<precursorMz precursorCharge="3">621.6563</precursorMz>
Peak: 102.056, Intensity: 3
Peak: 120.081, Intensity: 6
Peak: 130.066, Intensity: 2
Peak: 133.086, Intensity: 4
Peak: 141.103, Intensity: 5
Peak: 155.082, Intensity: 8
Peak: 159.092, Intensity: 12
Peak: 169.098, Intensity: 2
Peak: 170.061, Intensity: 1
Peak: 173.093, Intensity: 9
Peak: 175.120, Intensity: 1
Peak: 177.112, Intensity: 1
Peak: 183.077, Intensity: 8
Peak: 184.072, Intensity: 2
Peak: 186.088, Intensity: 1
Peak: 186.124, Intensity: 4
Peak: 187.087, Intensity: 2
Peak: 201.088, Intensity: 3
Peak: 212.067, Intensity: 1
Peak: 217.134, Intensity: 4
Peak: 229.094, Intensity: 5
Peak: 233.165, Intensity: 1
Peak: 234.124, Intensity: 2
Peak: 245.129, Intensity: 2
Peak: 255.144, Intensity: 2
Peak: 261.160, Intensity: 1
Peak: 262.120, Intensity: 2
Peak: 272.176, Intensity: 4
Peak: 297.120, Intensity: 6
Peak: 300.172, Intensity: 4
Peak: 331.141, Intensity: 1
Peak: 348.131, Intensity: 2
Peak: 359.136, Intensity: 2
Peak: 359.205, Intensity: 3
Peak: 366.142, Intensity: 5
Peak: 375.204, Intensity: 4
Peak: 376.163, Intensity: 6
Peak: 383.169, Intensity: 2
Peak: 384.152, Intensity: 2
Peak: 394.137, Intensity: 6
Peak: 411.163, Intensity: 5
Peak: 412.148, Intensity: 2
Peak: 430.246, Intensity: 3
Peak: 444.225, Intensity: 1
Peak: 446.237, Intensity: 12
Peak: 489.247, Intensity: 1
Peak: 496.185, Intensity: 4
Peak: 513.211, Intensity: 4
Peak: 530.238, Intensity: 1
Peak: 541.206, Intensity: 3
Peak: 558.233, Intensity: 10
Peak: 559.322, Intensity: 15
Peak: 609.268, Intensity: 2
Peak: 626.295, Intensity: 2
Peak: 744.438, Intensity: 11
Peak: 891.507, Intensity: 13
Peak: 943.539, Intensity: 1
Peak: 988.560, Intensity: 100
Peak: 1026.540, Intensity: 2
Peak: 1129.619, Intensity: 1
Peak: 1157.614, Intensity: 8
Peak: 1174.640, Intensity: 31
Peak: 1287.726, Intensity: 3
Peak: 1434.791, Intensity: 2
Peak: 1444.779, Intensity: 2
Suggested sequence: EANNFLWPFK(+57.02)LSSPR
Chance of being right: 0.90
Formula: C87H127N23O23 | Mass error: -0.2 ppm | Matched intensity: 80% | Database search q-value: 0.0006 | Protein match: Large ribosomal subunit protein uL30 (Rpl7, P14148) | Location: 225-239 | Neutral mass: 1861.947 Da
What each peak is: y1 = 175.120, y2 = 272.176, y3 = 359.205, y4 = 446.237, y5 = 559.322, y6 = 744.438, y7 = 891.507, y8 = 988.560, y9 = 1174.640, y10 = 1287.726, y11 = 1434.791, b2 = 201.088, y2-NH3 = 255.144, y9-NH3 = 1157.614, b2-H2O = 183.077, b3-H2O = 297.120, b4-H2O = 411.163, b4-NH3 = 412.148, b5-H2O = 558.233, a1 = 102.056, a2 = 173.093, internal AN = 186.088, internal PF-CO = 217.134, internal NN = 229.094, internal FL-CO = 233.165, internal NF-CO = 234.124, internal PF = 245.129, internal FL = 261.160, internal NF = 262.120, internal LW = 300.172, internal NFL = 375.204, internal NNF = 376.163, internal PFK(+57.02) = 430.246, internal NNFL = 489.247, immonium F = 120.081, immonium W = 159.092

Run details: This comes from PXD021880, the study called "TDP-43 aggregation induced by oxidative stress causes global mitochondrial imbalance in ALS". Organism of origin: Mus musculus. Digestion enzyme: trypsin. Source instrument: Q Exactive HF. Peaks come from MaxQuant's processed lists, in which most multiply charged fragments are given as 1+.